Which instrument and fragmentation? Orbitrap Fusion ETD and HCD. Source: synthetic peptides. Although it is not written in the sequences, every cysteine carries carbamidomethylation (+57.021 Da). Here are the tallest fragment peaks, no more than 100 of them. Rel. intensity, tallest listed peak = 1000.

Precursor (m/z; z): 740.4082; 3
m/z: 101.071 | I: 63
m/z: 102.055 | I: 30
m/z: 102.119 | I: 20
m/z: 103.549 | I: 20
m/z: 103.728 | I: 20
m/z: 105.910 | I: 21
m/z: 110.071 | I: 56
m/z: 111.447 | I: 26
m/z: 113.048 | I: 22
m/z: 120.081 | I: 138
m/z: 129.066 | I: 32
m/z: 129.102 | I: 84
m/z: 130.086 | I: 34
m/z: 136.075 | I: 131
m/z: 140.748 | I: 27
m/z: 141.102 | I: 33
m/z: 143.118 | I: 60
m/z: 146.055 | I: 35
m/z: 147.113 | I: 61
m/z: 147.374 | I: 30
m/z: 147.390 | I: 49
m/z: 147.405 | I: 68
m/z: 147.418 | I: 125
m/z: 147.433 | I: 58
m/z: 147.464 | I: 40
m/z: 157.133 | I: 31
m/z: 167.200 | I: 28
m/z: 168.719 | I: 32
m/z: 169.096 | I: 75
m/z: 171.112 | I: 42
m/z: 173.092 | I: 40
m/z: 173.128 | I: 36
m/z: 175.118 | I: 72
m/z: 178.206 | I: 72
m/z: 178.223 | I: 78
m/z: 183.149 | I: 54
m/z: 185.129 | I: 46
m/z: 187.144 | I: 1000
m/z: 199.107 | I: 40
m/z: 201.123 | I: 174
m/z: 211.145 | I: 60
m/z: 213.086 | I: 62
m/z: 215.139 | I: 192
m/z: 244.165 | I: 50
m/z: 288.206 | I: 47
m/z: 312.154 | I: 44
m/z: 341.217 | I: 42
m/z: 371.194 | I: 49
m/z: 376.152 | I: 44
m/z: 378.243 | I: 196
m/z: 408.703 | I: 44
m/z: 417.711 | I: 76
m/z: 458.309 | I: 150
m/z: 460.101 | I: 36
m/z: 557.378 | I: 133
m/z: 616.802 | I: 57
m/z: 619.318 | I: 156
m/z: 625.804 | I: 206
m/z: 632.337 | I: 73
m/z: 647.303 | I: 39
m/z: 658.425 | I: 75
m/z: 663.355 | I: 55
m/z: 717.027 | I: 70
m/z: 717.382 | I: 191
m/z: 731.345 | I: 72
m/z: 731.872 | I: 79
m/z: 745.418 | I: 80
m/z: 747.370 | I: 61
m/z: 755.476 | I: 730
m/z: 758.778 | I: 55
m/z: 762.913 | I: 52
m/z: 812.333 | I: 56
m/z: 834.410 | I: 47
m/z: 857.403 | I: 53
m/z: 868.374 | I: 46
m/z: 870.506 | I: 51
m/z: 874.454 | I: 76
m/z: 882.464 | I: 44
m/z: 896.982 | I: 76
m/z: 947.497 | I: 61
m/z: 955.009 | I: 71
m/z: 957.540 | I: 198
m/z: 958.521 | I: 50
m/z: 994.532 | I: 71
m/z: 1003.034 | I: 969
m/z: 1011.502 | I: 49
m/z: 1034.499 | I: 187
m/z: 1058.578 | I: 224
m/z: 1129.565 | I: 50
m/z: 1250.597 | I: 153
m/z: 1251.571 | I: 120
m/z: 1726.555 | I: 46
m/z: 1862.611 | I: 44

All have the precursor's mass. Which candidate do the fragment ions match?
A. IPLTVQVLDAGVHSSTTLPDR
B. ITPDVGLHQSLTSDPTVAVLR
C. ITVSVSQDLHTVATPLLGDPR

It is B, ITPDVGLHQSLTSDPTVAVLR. Matched fragment ions of the b and y series: 2 for A, 12 for B and 3 for C.

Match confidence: 99%
Assigned peaks:
| m/z | ion |
|---|---|
| 101.071 | imm(Q) |
| 110.071 | imm(H) |
| 143.118 | internal-GL-CO |
| 171.112 | internal-GL |
| 173.128 | internal-SL-CO |
| 175.118 | y1 |
| 187.144 | a2 |
| 199.107 | internal-TP |
| 201.123 | internal-SL |
| 213.086 | internal-PD |
| 215.139 | b2 |
| 288.206 | y2 |
| 312.154 | internal-PDV |
| 378.243 | y7^2 |
| 458.309 | y4 |
| 557.378 | y5 |
| 619.318 | internal-PDVGLH |
| 658.425 | y6 |
| 755.476 | y7 |
| 870.506 | y8 |
| 957.540 | y9 |
| 994.532 | y19-NH3^2 |
| 1003.034 | y19^2 |
| 1058.578 | y10 |